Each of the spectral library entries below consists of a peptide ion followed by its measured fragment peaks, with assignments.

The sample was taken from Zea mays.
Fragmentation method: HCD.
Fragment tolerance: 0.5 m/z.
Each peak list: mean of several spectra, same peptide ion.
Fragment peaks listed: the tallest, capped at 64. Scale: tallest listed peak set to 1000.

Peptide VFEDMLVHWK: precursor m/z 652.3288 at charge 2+
129.28: 300, 130.14: 146, 133.81: 618, 136.04: 342, 137.09: 122
137.93: 127, 147.09: 192 y1, 158.06: 244, 159.09: 131 imm(W), 175.07: 285
177.12: 154, 183.29: 145, 185.13: 129, 186.15: 194, 187.11: 161
199.18: 158, 201.16: 153, 219.18: 1000 a2, 227.25: 119, 233.18: 200
247.16: 443 b2, 249.20: 122, 261.14: 114, 277.16: 137, 288.37: 117
296.31: 111, 315.24: 139 y2-H2O, 316.15: 127, 324.23: 258, 333.21: 755 y2
376.25: 132 b3, 392.19: 180, 423.26: 112, 448.32: 117, 456.12: 108
470.30: 479 y3, 471.34: 110 y3+i, 486.75: 115, 569.38: 237 y4, 603.00: 161 y9^2
611.42: 238, 682.49: 139 y5, 692.38: 117, 725.41: 177, 743.52: 315
744.62: 149, 758.48: 361, 759.40: 271, 782.49: 139, 813.63: 286 y6
871.46: 595, 872.48: 390, 873.54: 121, 911.59: 172, 928.60: 466 y7
929.57: 117 y7+i, 970.55: 284, 971.72: 245, 1039.65: 155, 1057.56: 544 y8
1058.59: 179 y8+i, 1117.69: 189, 1118.78: 163, 1204.72: 126 y9
Confidence: near certain